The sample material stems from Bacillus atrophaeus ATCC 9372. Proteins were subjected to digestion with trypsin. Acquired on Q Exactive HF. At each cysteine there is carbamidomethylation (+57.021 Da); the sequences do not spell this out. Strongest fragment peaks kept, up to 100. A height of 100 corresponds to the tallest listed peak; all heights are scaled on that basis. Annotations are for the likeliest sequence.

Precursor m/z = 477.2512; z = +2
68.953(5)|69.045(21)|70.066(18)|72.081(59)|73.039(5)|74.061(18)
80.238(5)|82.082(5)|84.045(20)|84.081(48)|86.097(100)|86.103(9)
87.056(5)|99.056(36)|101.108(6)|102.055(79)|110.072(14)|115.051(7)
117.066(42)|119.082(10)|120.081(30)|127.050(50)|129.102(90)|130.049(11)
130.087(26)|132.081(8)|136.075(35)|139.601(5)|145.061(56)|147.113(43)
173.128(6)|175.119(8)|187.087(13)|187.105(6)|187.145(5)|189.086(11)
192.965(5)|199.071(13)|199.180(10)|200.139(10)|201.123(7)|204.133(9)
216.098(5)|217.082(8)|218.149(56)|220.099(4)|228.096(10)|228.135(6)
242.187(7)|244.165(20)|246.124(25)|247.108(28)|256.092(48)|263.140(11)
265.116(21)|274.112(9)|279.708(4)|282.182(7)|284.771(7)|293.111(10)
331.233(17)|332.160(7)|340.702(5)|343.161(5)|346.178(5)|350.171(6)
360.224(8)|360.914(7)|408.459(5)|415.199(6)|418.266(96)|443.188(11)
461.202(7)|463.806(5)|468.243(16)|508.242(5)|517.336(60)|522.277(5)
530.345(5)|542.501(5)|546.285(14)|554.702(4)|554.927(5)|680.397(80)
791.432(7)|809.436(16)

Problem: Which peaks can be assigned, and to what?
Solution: 147.11 y(1) +K, 218.15 y(2) +A, 331.23 y(3) +I, 418.27 y(4) +S, 517.34 y(5) +V, 680.40 y(6) +Y, 340.70 y(6)²⁺, 809.44 y(7) +E, 145.06 b(2) +GS, 129.10 y(1)-H2O, 130.09 y(1)-NH3, 200.14 y(2)-H2O, 201.12 y(2)-NH3, 791.43 y(7)-H2O, 127.05 b(2)-H2O, 256.09 b(3)-H2O, 117.07 a(2), 468.24 precursor-H2O²⁺, 189.09 int SE-CO, 199.07 int SE-H2O, 217.08 int SE, 263.14 int YV, 265.12 int EY-CO, 293.11 int EY, 332.16 int YVS-H2O, 350.17 int YVS, 72.08 immonium V, 84.05 immonium E-H2O, 84.08 immonium K-NH3, 86.10 immonium L/I, 101.11 immonium K, 102.06 immonium E, 136.08 immonium Y

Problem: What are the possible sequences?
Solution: GSEYVSIAK [very high]

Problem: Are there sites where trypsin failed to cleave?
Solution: None.

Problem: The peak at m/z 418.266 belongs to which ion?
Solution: The ion at m/z 418.266 is y(4), corresponding to the last 4 residues (SIAK), charge 1+.

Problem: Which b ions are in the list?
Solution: b2.